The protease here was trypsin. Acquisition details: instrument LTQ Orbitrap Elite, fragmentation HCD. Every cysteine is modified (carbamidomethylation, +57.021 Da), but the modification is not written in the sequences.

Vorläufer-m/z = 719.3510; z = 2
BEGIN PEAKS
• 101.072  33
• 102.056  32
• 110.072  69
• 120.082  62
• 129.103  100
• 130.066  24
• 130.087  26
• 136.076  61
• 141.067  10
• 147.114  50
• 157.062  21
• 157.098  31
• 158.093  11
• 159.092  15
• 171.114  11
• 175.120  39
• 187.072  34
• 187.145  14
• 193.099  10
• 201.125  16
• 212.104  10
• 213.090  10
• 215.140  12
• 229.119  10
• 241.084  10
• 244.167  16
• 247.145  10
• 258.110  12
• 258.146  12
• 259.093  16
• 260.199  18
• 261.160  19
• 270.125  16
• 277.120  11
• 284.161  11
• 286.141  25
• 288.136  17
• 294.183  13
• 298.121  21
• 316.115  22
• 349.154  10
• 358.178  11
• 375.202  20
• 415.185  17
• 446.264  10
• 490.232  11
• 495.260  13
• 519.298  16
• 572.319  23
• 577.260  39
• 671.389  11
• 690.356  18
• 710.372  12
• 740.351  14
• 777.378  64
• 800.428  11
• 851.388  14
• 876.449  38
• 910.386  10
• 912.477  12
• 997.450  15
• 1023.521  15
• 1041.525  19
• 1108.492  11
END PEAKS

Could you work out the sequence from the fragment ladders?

Precursor: m/z 719.3510; charge: 2+; neutral mass: 1436.687 Da.

The y-ion series, read from the C-terminus, with a start of 19.018 (water plus a proton):
y1 147.114: +128.096 = K
y2 261.160: +114.046 = N
y3 375.202: +114.042 = N
y4 490.232: +115.030 = D
y5 577.260: +87.028 = S
y7 777.378: +200.118 = a gap (could be L/I + S, or T + V, in either order)
y8 876.449: +99.071 = V
y9 1023.521: +147.072 = F
What remains between the final y ion and the whole peptide (MH+)? 414.17 = a stretch that the mass alone does not identify

Reading from the N-terminal end, the b series starts at a proton (1.007):
b(n) 157.098: +156.091 = a gap (could be R, or G + V, in either order)
b(n) 286.141: +129.043 = E
b(n) 415.185: +129.044 = E

Result: (156.091 Da)EEFV(200.118 Da)SDNNK, incomplete where a mass is shown.

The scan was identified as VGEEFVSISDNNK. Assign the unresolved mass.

156.091 Da is VG, whose residues add up to 156.090.
200.118 Da is SI, whose residues add up to 200.116.
Whole peptide: calculated 1436.678 Da, measured 1436.687.

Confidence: almost certain
Ions assigned: imm E = 102.06 | imm F = 120.08 | a2 = 129.10 | y1-NH3 = 130.09 | y1 = 147.11 | b2 = 157.10 | a3 = 258.15 | y2 = 261.16 | b3 = 286.14 | internal-GEE = 316.12 | y3-NH3 = 358.18 | y3 = 375.20 | b4 = 415.19 | y4 = 490.23 | y5 = 577.26 | y7 = 777.38 | y8 = 876.45 | y9 = 1023.52